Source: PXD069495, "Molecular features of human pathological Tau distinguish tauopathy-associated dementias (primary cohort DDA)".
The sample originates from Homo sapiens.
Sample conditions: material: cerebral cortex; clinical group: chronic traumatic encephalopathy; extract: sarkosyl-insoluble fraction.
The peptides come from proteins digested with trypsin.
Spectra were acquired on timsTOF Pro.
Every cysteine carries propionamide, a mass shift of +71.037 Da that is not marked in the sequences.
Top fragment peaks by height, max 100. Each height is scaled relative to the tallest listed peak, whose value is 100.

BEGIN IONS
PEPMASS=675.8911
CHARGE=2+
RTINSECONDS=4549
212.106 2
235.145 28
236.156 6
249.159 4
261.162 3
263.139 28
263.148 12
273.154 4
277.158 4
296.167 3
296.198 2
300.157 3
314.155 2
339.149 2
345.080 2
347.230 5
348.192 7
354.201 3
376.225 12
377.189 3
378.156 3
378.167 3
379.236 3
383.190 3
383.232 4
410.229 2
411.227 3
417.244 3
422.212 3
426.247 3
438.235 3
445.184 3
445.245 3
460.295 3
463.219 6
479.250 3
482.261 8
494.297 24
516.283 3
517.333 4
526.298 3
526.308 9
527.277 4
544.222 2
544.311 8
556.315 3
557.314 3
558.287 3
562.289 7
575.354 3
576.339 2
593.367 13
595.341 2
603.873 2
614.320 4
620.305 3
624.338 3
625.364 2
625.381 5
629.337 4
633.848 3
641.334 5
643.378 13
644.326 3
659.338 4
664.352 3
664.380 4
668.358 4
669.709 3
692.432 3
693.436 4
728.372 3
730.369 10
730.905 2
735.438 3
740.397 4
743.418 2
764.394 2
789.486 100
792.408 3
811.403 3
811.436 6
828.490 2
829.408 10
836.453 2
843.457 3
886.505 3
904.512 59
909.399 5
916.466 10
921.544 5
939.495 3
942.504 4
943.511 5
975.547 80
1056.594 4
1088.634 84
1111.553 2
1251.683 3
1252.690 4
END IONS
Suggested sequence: VYLADPVVFTVK, probability 99%
Mods: none
Formula: C66H103N13O17
Error: +6.0 ppm
Bonds covered: 9 of 11
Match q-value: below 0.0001
Protein match: Adhesion G protein-coupled receptor L3 (ADGRL3, Q9HAR2)
Labelled peaks:
| m/z | ion |
|---|---|
| 235.15 | a2 |
| 263.14 | b2 |
| 296.20 | internal-PVV |
| 300.16 | internal-LAD |
| 347.23 | y3 |
| 348.19 | internal-YLA |
| 376.23 | b3 |
| 383.19 | internal-ADPV |
| 411.23 | internal-DPVV |
| 463.22 | internal-YLAD |
| 494.30 | y4 |
| 544.31 | internal-PVVFT |
| 562.29 | b5 |
| 575.35 | y5-H2O |
| 576.34 | y5-NH3 |
| 593.37 | y5 |
| 641.33 | b6-H2O |
| 643.38 | internal-PVVFTV |
| 659.34 | b6 |
| 692.43 | y6 |
| 740.40 | b7-H2O |
| 789.49 | y7 |
| 886.51 | y8-H2O |
| 904.51 | y8 |
| 975.55 | y9 |
| 1088.63 | y10 |
| 1251.68 | y11 |